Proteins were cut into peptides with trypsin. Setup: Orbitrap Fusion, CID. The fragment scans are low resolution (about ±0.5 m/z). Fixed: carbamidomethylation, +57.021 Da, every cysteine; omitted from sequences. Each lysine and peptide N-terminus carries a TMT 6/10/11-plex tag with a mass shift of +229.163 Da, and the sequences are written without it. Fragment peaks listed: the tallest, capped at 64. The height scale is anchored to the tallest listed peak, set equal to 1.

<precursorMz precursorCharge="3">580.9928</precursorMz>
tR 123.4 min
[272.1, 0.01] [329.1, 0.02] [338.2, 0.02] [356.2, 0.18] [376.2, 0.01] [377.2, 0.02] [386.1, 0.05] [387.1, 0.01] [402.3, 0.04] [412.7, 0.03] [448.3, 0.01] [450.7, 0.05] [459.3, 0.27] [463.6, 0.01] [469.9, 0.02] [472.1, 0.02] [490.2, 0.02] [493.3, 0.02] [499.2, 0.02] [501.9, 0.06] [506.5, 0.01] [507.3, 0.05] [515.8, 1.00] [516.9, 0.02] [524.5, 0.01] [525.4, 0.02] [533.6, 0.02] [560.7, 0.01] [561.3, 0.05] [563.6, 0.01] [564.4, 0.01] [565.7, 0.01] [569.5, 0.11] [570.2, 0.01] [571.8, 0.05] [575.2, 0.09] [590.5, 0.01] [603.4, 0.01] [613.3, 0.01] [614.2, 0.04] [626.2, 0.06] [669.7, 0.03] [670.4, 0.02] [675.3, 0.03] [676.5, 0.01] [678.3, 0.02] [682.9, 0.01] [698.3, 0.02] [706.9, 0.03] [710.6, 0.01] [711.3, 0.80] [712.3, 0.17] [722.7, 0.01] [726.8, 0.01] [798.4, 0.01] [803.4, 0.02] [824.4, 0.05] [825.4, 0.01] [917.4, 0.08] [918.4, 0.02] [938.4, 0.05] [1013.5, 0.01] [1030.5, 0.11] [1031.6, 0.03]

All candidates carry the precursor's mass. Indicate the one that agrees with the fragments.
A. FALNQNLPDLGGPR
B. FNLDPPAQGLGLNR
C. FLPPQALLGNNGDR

Option A.

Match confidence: confident
Annotated peaks:
356.2  y7++
386.1  y4
387.1  y4 M+1
412.7  y8++
459.3  b6++
469.9  y9++
499.2  y5
515.8  b7++
561.3  b3
575.2  parent-H2O+++
614.2  y6
675.3  b4
676.5  b4 M+1
678.3  b10++
706.9  b11++
711.3  y7
712.3  y7 M+1
803.4  b5
824.4  y8
825.4  y8 M+1
917.4  b6
918.4  b6 M+1
938.4  y9
1030.5  b7
1031.6  b7 M+1